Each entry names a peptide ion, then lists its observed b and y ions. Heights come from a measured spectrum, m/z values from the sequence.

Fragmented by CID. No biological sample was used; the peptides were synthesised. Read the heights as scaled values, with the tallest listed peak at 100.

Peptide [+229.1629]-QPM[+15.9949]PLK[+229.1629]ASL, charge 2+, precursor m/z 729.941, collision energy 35
```
1101.6539  100 y8
358.2288  88 b1
699.3697  47 b4
857.5658  38 y6
585.3595  20 b6 2+
620.8781  20 b7 2+
551.3306  18 y8 2+
664.3940  16 b8 2+
602.3170  8 b3
647.4290  8 y4
812.4538  5 b5
1240.7488  5 b7
429.2865  3 y6 2+
455.2816  2 b2
760.5130  1 y5
```

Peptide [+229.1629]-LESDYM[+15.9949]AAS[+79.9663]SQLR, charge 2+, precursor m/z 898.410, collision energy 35
```
674.3558  100 b4
472.2969  52 b2
741.3291  51 y6
503.2936  44 y4
1122.4650  38 y9
837.4192  37 b5
812.3662  23 y7
1126.5288  22 b8
984.4546  19 b6
343.2543  15 b1
559.3289  15 b3
670.2920  15 y5
1055.4917  15 b7
1324.5239  15 y11
959.4016  10 y8
1621.7018  9 b12
662.7656  8 y11 2+
416.2616  7 y3
727.2869  7 y12 2+
1237.4918  7 y10
619.2496  6 y10 2+
1453.5665  6 y12
288.2030  4 y2
371.1682  4 y6 2+
1293.5271  3 b9
480.2044  2 y8 2+
1508.6178  2 b11
```

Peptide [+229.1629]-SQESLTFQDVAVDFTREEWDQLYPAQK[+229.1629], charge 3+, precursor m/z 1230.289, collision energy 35
```
1307.1190  100 b20 2+
672.4242  64 y4
1020.5231  59 y14 2+
1076.6301  39 y7
1509.2219  36 b23 2+
1265.6211  33 b9
1078.0365  24 y15 2+
1649.8220  23 b13
1427.6903  22 b22 2+
1156.5658  21 b18 2+
835.4875  20 y5
1212.6235  19 y18 2+
875.4672  13 b6
574.3034  12 b3
774.4195  12 b5
1377.7365  11 y9
1191.6571  10 y8
1364.6896  10 b10
1407.7004  10 y21 2+
661.3354  9 b4
1027.5232  9 b16 2+
1150.5941  9 b8
1249.6055  9 b19 2+
1022.5356  8 b7
1371.1482  8 b21 2+
1534.7950  8 b12
376.2757  7 y1
948.5716  7 y6
1435.7267  7 b11
504.3343  6 y2
1557.7483  6 b24 2+
575.3714  5 y3
946.9888  5 y13 2+
1163.0892  5 y17 2+
1458.2242  5 y22 2+
1506.7791  5 y10
1514.7664  5 y23 2+
445.2608  4 b2
1092.0446  4 b17 2+
1127.5707  4 y16 2+
1270.1370  3 y19 2+
1334.1663  3 y20 2+
1622.8036  3 y25 2+
1635.8217  3 y11
1657.2961  3 b26 2+
474.7894  2 y6 2+
689.3718  2 y9 2+
818.4144  2 y11 2+
896.4650  2 y12 2+
1593.2668  2 b25 2+
1686.8329  2 y26 2+
1796.8904  2 b14
753.8931  1 y10 2+
1892.9703  1 y13
```

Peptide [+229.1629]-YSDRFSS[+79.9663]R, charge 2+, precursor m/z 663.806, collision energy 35
```
595.2925  100 b3
732.3188  48 y5
576.2178  17 y4
376.2004  13 b4 2+
480.2656  11 b2
393.2336  7 b1
751.3936  6 b4
934.3778  6 y7
493.2507  5 b6 2+
1152.4924  5 b7
429.1494  4 y3
985.4941  4 b6
449.7346  3 b5 2+
847.3458  3 y6
898.4620  3 b5
342.1173  2 y2
366.6631  2 y5 2+
467.6926  2 y7 2+
288.6125  1 y4 2+
424.1765  1 y6 2+
```

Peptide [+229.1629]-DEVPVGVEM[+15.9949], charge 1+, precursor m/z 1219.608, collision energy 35
```
573.3082  100 b3
1054.5618  94 b8
925.5192  73 b7
647.3069  53 y6
769.4293  49 b5
474.2397  41 b2
826.4508  28 b6
670.3609  9 b4
746.3753  6 y7
345.1971  4 b1
451.1857  2 y4
875.4179  2 y8
```

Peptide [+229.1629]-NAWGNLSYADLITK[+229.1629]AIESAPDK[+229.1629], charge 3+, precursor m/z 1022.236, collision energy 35
```
1345.2155  100 b21 2+
872.5347  79 y12 2+
1160.1411  77 b17 2+
376.2757  71 y1
588.3555  60 y3
1239.1757  58 b19 2+
1095.6198  54 b16 2+
1039.0778  51 b15 2+
1204.1779  45 y18 2+
746.4246  44 y5
1321.6375  39 b10
972.5101  38 b7
875.4672  37 y6
988.5513  35 y7
1232.6886  35 y19 2+
1325.7283  31 y20 2+
1003.5592  30 b14 2+
1090.6144  27 y16 2+
759.4506  26 y10 2+
1059.5884  26 y8
965.5667  22 y14 2+
885.4780  21 b6
772.3940  19 b5
659.3926  18 y4
601.3296  16 b3
415.2502  15 b2
708.9268  12 y9 2+
1434.7214  12 b11
1361.2468  11 y21 2+
1547.8055  11 b12
344.2131  10 b1
1047.0984  10 y15 2+
1517.8939  10 y10
815.9926  9 y11 2+
1147.1564  9 y17 2+
1206.6105  9 b9
658.3510  7 b4
930.0482  7 y13 2+
1135.5734  7 b8
1416.8462  7 y9
1630.9780  6 y11
491.3027  3 y2
1287.7020  3 b20 2+
530.2978  2 y8 2+
1648.8533  2 b13
1744.0620  2 y12
1859.0890  1 y13
1930.1261  1 y14
```

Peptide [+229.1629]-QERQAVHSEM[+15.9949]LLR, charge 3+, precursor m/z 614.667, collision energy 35
```
583.3174  100 b8 2+
600.3137  50 y10 2+
834.4405  50 b12 2+
647.8387  25 b9 2+
```

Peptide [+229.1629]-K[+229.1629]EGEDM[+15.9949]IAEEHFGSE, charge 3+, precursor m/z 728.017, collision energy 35
```
803.9054  100 b10 2+
509.7274  56 y9 2+
872.4348  49 b11 2+
739.3841  44 b9 2+
576.2413  22 y5
639.3442  22 b7 2+
674.8628  15 b8 2+
705.2839  12 y6
439.1823  10 y4
716.4707  10 b2
773.4922  10 b3
1165.4830  10 y10
358.7390  7 b2 2+
451.7710  7 b4 2+
583.2451  7 y10 2+
905.3635  7 y8
1017.5617  5 b5
1018.4476  5 y9
235.0925  2 y2
292.1139  2 y3
587.4281  2 b1
640.7586  2 y11 2+
834.3264  2 y7
```

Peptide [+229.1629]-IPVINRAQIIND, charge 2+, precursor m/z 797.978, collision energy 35
```
1252.7008  100 y11
343.2543  42 b1
731.4588  30 b11 2+
674.4373  22 b10 2+
766.5024  14 b5
617.8953  13 b9 2+
561.3533  8 b8 2+
652.4595  4 b4
943.4955  4 y8
1234.7833  4 b9
539.3754  3 b3
1056.5796  3 y9
1121.6992  3 b8
626.8541  2 y11 2+
829.4526  2 y7
922.6036  2 b6
440.3070  1 b2
497.3240  1 b7 2+
602.3144  1 y5
993.6407  1 b7
1155.6481  1 y10
1347.8674  1 b10
```

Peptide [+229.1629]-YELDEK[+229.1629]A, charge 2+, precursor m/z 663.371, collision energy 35
```
750.3871  100 b4
576.3555  89 y3
618.8475  48 b6 2+
522.2761  36 b2
804.4664  29 y5
635.3602  28 b3
447.3128  25 y2
879.4297  19 b5
933.5090  18 y6
691.3824  16 y4
393.2336  12 b1
346.1948  1 y4 2+
467.2581  1 y6 2+
```

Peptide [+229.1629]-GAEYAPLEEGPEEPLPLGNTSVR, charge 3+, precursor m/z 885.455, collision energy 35
```
843.4683  100 y8
1053.6051  90 y10
721.3718  76 b5
1189.5939  45 b9
704.8752  44 y13 2+
1246.6154  40 b10
733.3859  37 y14 2+
1060.5513  28 b8
633.3315  24 y6
931.5087  22 b7
967.4969  18 y18 2+
527.3062  16 y10 2+
422.2378  14 y8 2+
650.3347  13 b4
1601.7533  13 b13
797.9072  12 y15 2+
862.4285  12 y16 2+
1182.6477  11 y11
1472.7107  7 b12
361.2194  6 y3
462.2671  6 y4
818.4246  6 b6
1149.0685  6 y21 2+
1811.8901  6 b15
591.8275  5 y11 2+
1408.7430  5 y13
487.2714  4 b3
576.3100  4 y5
746.4155  4 y7
956.5524  4 y9
656.3488  2 y12 2+
918.9705  2 y17 2+
1003.0154  2 y19 2+
1184.5870  2 y22 2+
1465.7645  2 y14
1594.8071  2 y15
478.7798  1 y9 2+
1084.5471  1 y20 2+
```

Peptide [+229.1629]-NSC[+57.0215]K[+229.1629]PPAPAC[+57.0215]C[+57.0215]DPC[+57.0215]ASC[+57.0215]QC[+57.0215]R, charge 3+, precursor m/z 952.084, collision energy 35
```
1038.3914  100 y8
908.9308  95 b12 2+
607.3418  33 b7 2+
1641.5695  15 y13
1213.6764  13 b7
821.2884  9 y13 2+
1313.4490  9 y10
691.3868  6 b9 2+
1340.5671  6 b19 2+
474.7705  5 b4 2+
710.2709  4 y5
771.4021  4 b10 2+
851.4174  4 b11 2+
1153.4183  4 y9
1473.4796  4 y11
1906.7122  4 y16
523.2969  3 b5 2+
591.2758  3 b3
781.3080  3 y6
856.8069  3 y14 2+
1212.5040  3 y18 2+
1256.0200  3 y19 2+
431.2452  2 b2
519.6993  2 y8 2+
623.2388  2 y4
772.7620  2 y12 2+
905.3333  2 y15 2+
941.3386  2 y7
1037.4725  2 b14 2+
1072.9911  2 b15 2+
1116.5072  2 b16 2+
1132.4886  2 y17 2+
1196.5225  2 b17 2+
1260.5518  2 b18 2+
1544.5167  2 y12
344.2131  1 b1
571.8232  1 b6 2+
577.2128  1 y9 2+
1381.7662  1 b9
1712.6066  1 y14
1816.8545  1 b12
```